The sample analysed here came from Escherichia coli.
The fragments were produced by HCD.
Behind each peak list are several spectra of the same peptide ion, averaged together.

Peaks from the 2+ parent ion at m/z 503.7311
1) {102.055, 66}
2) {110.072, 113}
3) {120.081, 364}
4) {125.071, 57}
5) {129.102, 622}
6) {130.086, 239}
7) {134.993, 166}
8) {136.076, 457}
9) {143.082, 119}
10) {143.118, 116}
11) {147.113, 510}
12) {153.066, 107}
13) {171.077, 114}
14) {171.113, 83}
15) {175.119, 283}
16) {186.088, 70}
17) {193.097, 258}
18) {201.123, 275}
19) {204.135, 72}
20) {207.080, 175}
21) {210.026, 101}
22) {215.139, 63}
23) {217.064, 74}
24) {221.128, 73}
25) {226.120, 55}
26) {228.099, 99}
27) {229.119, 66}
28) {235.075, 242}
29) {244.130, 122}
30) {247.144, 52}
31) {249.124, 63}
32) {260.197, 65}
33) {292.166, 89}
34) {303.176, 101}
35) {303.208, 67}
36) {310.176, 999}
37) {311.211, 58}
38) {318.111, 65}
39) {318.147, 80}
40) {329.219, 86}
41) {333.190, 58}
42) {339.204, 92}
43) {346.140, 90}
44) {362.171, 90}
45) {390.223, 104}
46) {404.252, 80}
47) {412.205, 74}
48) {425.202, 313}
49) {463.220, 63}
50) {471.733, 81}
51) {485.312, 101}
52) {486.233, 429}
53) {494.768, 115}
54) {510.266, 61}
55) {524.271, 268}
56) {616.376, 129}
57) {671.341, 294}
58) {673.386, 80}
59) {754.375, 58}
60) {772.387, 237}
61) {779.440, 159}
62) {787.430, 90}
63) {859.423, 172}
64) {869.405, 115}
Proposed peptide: M(+15.99)STFVDYK - very high, 99%
Modified residues: oxidation on M1
Theoretical neutral mass: 1005.4477 Da
Protein: Putative outer membrane porin protein NmpC (nmpC, P21420)
Residues the ladder does not order: none
What each peak is: {"147.113": "y1", "310.176": "y2", "425.202": "y3", "524.271": "y4", "671.341": "y5", "772.387": "y6", "859.423": "y7", "235.075": "b2", "129.102": "y1-H2O", "130.086": "y1-NH3", "292.166": "y2-H2O", "754.375": "y6-H2O", "171.077": "b2-CH4SO", "217.064": "b2-H2O", "318.111": "b3-H2O", "207.080": "a2", "471.733": "precursor-CH4SO++", "221.128": "int TF-CO", "247.144": "int FV", "249.124": "int TF", "362.171": "int FVD", "463.220": "int TFVD", "120.081": "immonium F", "136.076": "immonium Y"}